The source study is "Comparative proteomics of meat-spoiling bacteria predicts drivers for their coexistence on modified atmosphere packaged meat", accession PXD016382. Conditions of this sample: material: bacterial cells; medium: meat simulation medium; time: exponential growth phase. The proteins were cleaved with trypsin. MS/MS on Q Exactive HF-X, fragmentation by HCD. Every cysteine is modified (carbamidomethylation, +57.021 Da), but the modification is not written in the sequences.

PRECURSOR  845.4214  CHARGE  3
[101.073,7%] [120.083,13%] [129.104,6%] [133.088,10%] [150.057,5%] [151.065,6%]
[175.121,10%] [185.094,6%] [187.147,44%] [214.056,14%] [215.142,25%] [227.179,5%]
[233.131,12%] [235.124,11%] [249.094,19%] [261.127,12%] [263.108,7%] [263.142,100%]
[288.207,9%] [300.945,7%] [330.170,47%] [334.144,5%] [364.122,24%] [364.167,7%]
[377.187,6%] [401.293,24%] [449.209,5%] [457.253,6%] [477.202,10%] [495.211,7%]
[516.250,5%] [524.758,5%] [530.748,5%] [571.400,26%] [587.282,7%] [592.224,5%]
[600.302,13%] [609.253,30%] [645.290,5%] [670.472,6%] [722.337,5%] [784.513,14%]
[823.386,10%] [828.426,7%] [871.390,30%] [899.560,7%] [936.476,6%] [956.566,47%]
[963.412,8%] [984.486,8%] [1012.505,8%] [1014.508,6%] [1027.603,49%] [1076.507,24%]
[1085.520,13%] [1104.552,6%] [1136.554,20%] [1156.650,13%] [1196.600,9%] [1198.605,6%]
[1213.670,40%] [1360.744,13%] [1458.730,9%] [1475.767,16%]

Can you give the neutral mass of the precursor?
2533.242 Da, i.e. (m/z − 1.00728) × 3.

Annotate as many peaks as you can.
y2 at 263.142, y3 at 377.187, y7 at 871.390, y9 at 1085.520, y10 at 1198.605, y12 at 1458.730, b2 at 249.094, b3 at 364.122, b4 at 477.202, b9 at 963.412, b10 at 1076.507, b11 2+ at 587.282, b20 2+ at 1136.554, b2-CH4SO at 185.094, b10-CH4SO at 1012.505, a4 at 449.209, int PHE at 364.167, int PHEM at 495.211, int PHEMN at 609.253, imm(F) at 120.083

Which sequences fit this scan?
TM[+15.9949]DIGGDKELPYLTLPHEMNPF
Confidence in the match: 0.90